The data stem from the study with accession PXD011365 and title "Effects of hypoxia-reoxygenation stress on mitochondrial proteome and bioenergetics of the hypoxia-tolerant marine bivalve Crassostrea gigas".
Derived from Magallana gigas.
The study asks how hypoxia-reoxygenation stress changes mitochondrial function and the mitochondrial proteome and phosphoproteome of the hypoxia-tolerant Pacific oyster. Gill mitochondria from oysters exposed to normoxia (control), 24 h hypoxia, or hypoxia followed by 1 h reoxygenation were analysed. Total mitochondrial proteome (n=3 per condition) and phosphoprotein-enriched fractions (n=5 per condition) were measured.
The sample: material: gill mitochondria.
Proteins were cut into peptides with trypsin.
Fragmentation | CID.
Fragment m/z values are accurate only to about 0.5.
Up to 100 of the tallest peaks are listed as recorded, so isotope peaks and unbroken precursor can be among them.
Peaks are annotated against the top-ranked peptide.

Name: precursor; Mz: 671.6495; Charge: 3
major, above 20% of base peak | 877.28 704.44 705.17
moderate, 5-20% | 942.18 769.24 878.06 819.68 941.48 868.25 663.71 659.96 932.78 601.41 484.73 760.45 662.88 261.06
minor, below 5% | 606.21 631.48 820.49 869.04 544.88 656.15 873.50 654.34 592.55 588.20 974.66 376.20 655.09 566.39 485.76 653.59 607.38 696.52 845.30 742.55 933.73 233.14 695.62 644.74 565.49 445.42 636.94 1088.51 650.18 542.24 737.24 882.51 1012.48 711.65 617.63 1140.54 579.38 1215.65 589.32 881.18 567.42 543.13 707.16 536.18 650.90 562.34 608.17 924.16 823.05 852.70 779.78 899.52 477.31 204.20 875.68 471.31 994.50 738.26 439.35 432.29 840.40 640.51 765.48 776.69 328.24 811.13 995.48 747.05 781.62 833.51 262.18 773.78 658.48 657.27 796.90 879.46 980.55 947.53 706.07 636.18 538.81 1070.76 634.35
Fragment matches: 592.55 is y5, 705.17 is y6, 656.15 is y11 2+, 704.44 is y12 2+, 769.24 is y13 2+, 819.68 is y14 2+, 877.28 is y15 2+, 941.48 is y16 2+, 261.06 is b2, 376.20 is b3, 606.21 is b5, 588.20 is b5-H2O, 868.25 is y15-H2O 2+ or y15-NH3 2+, 589.32 is b5-H2O isotope, 607.38 is b5 isotope, 706.07 is y6 isotope
Assignment: MEDTEPFSEELLAAM(+15.99)KR
ID confidence: 0.99
PTMs: oxidation on M15
Precursor mass error: +1.8 ppm
Explained intensity: 57%
Bond coverage: 8 of 16
Taxon: Magallana gigas
Precursor neutral mass: 2011.927 Da